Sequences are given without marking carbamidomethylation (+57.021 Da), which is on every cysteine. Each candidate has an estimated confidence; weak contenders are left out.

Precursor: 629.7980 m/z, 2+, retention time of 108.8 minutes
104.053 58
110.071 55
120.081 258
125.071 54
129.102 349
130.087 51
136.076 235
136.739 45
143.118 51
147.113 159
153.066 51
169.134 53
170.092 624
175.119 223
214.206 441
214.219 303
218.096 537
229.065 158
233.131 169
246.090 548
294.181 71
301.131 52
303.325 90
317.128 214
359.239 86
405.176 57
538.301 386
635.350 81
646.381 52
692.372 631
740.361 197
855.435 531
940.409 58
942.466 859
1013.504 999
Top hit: NMASYGFEALR - very high
Elemental formula: C55H83N15O17S | Error: +0.2 ppm | Matched intensity: 62% | Bonds covered: 7 of 10 | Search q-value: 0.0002 | Protein: Histidinol-phosphate aminotransferase (hisC, B9LA41) | Protein positions: 326-336 | Observed mass: 1257.581 Da
Interpreted peaks: y(1) 175.119 | y(3) 359.239 | y(5) 635.350 | y(6) 692.372 | y(7) 855.435 | y(8) 942.466 | y(9) 1013.504 | b(2) 246.090 | b(3) 317.128 | b(2)-NH3 229.065 | a(2) 218.096 | internal GFEA 405.176 | Imm-M 104.053 | Imm-F 120.081 | Imm-Y 136.076

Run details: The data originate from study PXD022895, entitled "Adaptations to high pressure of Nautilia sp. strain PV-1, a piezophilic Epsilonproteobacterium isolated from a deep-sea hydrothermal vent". The sample was prepared from Nautilia sp. PV-1. Cells lysed in Laemmli buffer with sonication and urea, SDS-PAGE gel bands trypsin-digested, peptides desalted on a precolumn and separated on a 75 µm nano column; label-free spectral counting on Q Exactive HF with nanoelectrospray. The proteins were cleaved with trypsin. Instrument: Q Exactive HF.